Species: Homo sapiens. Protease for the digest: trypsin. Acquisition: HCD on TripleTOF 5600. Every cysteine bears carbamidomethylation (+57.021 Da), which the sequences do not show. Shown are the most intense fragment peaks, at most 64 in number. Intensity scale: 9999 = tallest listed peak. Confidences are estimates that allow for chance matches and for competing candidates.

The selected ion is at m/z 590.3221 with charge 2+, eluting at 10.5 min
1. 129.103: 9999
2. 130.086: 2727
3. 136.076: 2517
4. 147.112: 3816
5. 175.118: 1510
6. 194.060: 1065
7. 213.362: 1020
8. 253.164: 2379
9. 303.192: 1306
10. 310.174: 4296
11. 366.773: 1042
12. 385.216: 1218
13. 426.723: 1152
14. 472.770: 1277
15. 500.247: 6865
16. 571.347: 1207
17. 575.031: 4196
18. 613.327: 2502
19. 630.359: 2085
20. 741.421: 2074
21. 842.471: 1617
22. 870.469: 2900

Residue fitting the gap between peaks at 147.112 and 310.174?
Difference 163.062, in line with tyrosine (Y) (residue mass 163.063).

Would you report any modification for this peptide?
Nope.

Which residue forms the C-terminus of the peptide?
K (lysine).

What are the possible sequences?
LRDDIKEYK
Confidence in the match: confident, 99%

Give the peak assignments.
129.103 = y1-18, 130.086 = y1-17, 136.076 = imm(Y), 147.112 = y1, 253.164 = b2-17, 310.174 = y2, 385.216 = b3, 500.247 = b4, 613.327 = b5, 741.421 = b6, 842.471 = a7, 870.469 = b7

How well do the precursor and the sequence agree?
The calculated m/z is 590.3220, so the error is +0.1 ppm.

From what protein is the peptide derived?
Protein bicaudal D homolog 2 (BICD2, Q8TD16), residues 163 to 171.